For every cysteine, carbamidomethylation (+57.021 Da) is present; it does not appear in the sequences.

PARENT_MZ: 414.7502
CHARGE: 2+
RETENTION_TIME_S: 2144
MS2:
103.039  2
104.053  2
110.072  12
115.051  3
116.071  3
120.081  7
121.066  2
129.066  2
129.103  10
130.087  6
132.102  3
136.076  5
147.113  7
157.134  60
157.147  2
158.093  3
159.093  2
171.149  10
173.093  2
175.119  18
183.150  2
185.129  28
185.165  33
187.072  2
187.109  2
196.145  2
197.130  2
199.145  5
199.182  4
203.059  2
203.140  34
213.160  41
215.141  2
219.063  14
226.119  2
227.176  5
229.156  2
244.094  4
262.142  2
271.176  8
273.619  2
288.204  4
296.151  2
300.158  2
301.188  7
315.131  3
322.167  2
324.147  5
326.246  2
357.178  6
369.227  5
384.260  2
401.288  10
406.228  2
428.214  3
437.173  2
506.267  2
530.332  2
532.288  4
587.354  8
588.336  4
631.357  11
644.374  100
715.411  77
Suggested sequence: IAGGEIIR - 0.99
Modified residues: none
Mass error: -0.8 ppm
Intensity explained: 56%
Cleavages seen: 7 of 7
Observed mass: 827.486 Da
Residues the ladder does not order: none
Assignments: 644.374 [y6], 715.411 [y7], 157.134 [a2], 185.129 [b2], 175.119 [y1], 401.288 [y3], 587.354 [y5], 271.176 [y2-NH3], 357.178 [internal GGEI], 227.176 [internal II], 244.094 [internal GGE], 199.182 [internal II-CO], 288.204 [y2], 315.131 [internal AGGE], 115.051 [internal GG], 428.214 [b5], 158.093 [y1-NH3], 384.260 [y3-NH3], 187.072 [internal GE], 300.158 [internal GEI], 129.066 [internal AG], 530.332 [y4]

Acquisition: Origin (species): Marchantia polymorpha. The peptides come from proteins digested with trypsin. Note that the data were acquired on Q Exactive with HCD fragmentation.